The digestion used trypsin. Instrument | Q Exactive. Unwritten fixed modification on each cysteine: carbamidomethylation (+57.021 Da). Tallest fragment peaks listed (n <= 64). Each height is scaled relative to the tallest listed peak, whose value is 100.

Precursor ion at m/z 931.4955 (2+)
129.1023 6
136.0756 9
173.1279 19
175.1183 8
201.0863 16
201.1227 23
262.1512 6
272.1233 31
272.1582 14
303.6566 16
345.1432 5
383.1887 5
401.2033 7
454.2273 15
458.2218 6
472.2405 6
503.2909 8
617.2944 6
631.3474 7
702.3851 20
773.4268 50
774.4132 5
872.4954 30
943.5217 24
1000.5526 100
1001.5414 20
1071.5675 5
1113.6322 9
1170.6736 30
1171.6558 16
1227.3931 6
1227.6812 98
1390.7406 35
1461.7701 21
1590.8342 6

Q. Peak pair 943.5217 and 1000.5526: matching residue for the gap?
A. The separation is 57.0309, consistent with glycine (G) at residue mass 57.0215.

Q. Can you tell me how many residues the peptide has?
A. It has 20 residues.

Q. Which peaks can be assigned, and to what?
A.
- y1, 175.1183
- y2, 262.1512
- y5, 503.2909
- y6, 631.3474
- y7, 702.3851
- y8, 773.4268
- y9, 872.4954
- y10, 943.5217
- y11, 1000.5526
- y12, 1113.6322
- y13, 1170.6736
- y14, 1227.6812
- y15, 1390.7406
- y16, 1461.7701
- y17, 1590.8342
- b2, 201.1227
- b3, 272.1582
- b4, 401.2033
- b5, 472.2405
- b4-H2O, 383.1887
- b5-H2O, 454.2273
- b6-H2O, 617.2944
- a2, 173.1279
- int. AE, 201.0863
- int. AEA, 272.1233
- immonium Y, 136.0756

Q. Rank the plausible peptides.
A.
1. TVAEAYGGLGAVAAQAGISR (0.99)

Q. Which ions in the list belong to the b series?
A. b2, b3, b4 and b5.